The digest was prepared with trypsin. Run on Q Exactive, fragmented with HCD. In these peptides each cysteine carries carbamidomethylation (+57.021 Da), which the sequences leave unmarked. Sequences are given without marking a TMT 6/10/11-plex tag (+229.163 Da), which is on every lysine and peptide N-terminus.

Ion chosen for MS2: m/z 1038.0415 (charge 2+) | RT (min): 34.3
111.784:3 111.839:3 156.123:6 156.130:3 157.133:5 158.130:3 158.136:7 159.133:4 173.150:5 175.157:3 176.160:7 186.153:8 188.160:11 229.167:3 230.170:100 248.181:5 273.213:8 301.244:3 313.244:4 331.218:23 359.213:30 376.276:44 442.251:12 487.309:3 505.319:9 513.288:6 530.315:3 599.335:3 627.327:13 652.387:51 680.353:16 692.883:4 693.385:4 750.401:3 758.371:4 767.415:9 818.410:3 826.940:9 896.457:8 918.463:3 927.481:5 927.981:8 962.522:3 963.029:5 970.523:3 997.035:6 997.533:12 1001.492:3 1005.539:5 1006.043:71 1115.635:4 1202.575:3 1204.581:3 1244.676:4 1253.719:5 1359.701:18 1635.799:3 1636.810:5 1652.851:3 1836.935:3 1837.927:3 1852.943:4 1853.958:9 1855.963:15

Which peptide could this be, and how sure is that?
- EM(ox)ANMKEDFEK - 90%
- EMANM(ox)KEDFEK - 10%

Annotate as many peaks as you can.
230.170 [whole tag], 331.218 [a1], 359.213 [b1], 376.276 [y1], 442.251 [b2-CH4SO], 487.309 [y2-H2O], 505.319 [y2], 513.288 [b3-CH4SO], 627.327 [b4-CH4SO], 652.387 [y3], 692.883 [y7++], 693.385 [y7++ isotope], 758.371 [b5-CH4SO], 767.415 [y4], 896.457 [y5], 1006.043 [prec-CH4SO++], 1115.635 [b6-CH4SO], 1244.676 [b7-CH4SO], 1253.719 [y6], 1359.701 [b8-CH4SO]

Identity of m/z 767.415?
That's y4 at m/z 767.415, in other words the last 4 residues (DFEK), charge 1+.

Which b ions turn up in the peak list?
b1.

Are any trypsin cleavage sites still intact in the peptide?
Total missed: 1 (after K6).

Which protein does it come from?
Myosin-4 (Myh4, Q5SX39), residues 852 to 862.